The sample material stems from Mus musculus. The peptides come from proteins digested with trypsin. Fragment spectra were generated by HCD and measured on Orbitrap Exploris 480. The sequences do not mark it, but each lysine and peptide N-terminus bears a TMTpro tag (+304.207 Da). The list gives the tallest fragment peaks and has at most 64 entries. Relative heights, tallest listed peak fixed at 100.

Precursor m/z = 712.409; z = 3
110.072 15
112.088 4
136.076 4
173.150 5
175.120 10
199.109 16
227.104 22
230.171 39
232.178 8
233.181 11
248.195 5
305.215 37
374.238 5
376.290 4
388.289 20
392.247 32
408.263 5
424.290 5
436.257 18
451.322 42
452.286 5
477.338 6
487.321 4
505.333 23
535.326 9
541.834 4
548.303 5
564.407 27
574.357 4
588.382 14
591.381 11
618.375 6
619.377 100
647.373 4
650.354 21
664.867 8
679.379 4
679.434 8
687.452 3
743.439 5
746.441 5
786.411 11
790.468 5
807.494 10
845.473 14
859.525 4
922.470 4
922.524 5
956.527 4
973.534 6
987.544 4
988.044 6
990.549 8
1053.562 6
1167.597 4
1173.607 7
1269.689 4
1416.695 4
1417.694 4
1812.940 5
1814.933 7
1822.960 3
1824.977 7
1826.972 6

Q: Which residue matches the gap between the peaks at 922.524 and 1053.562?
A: The step is 131.038; methionine (M) has residue mass 131.040 and matches it.

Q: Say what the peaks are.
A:
451.32  y1
564.41  y2
679.43  y3
807.49  y4
922.52  y5
1053.56  y6
743.44  y7^2
436.26  b1
535.33  b2
650.35  b3
541.83  b4^2
664.87  b6^2
786.41  b8^2
790.47  y4-NH3
408.26  a1
679.38  internal DKM
305.22  tag ion

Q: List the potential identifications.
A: MVDKMDQDLK
Estimated confidence: 99%
Could also be: -

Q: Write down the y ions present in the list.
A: y1, y2, y3, y4, y5, y6 and y7.

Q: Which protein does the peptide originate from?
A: Synaptosomal-associated protein 29 (Snap29, Q9ERB0), residues 94 to 103.

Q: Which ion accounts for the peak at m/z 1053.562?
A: Ion: y6. m/z: 1053.562. Corresponds to the last 6 residues (MDQDLK), charge 1+.

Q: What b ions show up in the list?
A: b1, b2, b3, b4, b6 and b8.